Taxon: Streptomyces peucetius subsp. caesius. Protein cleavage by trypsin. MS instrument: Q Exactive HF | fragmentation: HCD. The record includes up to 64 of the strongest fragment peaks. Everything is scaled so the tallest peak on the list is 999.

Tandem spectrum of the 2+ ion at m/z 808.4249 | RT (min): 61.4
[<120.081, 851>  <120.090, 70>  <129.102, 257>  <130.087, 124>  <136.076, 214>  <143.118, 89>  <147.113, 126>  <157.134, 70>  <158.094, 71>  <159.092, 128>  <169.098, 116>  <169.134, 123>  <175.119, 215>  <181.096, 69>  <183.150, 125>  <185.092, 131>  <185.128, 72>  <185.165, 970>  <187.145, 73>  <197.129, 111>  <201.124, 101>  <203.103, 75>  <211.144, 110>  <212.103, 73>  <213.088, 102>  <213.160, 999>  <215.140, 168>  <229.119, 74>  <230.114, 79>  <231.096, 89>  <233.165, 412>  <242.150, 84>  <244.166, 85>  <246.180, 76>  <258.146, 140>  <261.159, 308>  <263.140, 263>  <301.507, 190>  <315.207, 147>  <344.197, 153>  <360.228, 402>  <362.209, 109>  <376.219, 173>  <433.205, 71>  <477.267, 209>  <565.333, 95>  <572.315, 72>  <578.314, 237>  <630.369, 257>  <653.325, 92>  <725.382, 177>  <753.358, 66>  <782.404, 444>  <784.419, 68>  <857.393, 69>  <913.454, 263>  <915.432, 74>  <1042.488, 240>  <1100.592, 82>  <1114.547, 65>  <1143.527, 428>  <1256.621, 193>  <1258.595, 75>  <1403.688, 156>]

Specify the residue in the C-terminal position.
Lysine, K.

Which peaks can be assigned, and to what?
147.113,y(1)+ +K
376.219,y(3)+ +TQ
477.267,y(4)+ +T
578.314,y(5)+ +T
725.382,y(6)+ +F
782.404,y(7)+ +G
1042.488,y(9)+ +EM
1143.527,y(10)+ +T
1256.621,y(11)+ +L
1403.688,y(12)+ +F
213.160,b(2)+ +VI
360.228,b(3)+ +F
129.102,y(1)-H2O+
130.087,y(1)-NH3+
258.146,y(2)-NH3+
185.165,a(2)+
185.092,internal-TT-H2O
187.145,internal-LT-CO
197.129,internal-LT-H2O
203.103,internal-TT
212.103,internal-TQ-H2O
213.088,internal-TE-H2O
215.140,internal-LT
230.114,internal-TQ
231.096,internal-TE
233.165,internal-IF-CO
261.159,internal-IF
344.197,internal-FLT-H2O
362.209,internal-FLT
120.081,imm F

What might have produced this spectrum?
VIFLTEMGFTTTQK (secure)

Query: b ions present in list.
b2 and b3.

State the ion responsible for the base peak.
The signal at m/z 213.160 corresponds to b(2)+, namely the first 2 residues (VI), charge 1+.

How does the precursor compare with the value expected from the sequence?
theoretical_mz=808.4236; error=+1.6 ppm.

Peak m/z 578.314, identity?
The peak at m/z 578.314 belongs to y(5)+, i.e. the last 5 residues (TTTQK), charge 1+.